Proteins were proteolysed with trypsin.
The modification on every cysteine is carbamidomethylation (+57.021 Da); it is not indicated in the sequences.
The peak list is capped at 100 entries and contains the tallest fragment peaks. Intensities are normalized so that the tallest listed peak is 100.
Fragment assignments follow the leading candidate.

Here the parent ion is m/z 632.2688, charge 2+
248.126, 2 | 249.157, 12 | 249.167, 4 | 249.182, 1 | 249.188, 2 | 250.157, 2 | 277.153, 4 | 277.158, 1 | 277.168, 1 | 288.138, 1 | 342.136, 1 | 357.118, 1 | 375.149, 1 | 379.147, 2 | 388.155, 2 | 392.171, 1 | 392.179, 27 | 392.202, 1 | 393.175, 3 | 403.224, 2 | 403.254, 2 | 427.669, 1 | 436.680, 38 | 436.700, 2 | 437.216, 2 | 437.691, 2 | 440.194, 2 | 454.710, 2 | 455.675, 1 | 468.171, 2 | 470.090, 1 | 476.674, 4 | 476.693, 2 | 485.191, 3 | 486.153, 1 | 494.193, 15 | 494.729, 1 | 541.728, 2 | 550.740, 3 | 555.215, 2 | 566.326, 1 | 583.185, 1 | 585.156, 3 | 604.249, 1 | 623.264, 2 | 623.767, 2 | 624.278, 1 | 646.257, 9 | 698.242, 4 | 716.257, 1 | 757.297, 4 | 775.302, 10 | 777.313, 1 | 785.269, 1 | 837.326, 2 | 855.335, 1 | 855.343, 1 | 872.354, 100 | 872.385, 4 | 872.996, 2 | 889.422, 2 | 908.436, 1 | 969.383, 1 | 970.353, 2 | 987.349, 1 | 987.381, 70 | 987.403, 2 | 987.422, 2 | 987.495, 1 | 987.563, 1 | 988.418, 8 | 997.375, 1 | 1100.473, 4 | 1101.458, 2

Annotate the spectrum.
a2 249.157; b2 277.153; internal Y[+79.9663]I 357.118; y5-H2O++ 379.147; y5++ 388.155; b3 392.179; y3 403.224; y6-H2O++ 427.669; y6++ 436.680; y7-H2O++ 485.191; y7++ 494.193; y8-H2O++ 541.728; y8++ 550.740; internal DPEY[+79.9663] 585.156; precursor-H2O++ 623.264; precursor-H2O++ isotope 623.767; y4 646.257; internal PEY[+79.9663]ID 698.242; y5-H2O 757.297; y5 775.302; y6-NH3 855.335; y6 872.354; y7-H2O 969.383; y7-NH3 970.353; y7 987.381; y8 1100.473

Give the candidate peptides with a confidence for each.
YLDPEY[+79.9663]IDR
Reliability: 0.99

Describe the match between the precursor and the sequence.
The calculated m/z comes out at 632.2683, for an error of +0.8 ppm.

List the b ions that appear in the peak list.
b2 and b3.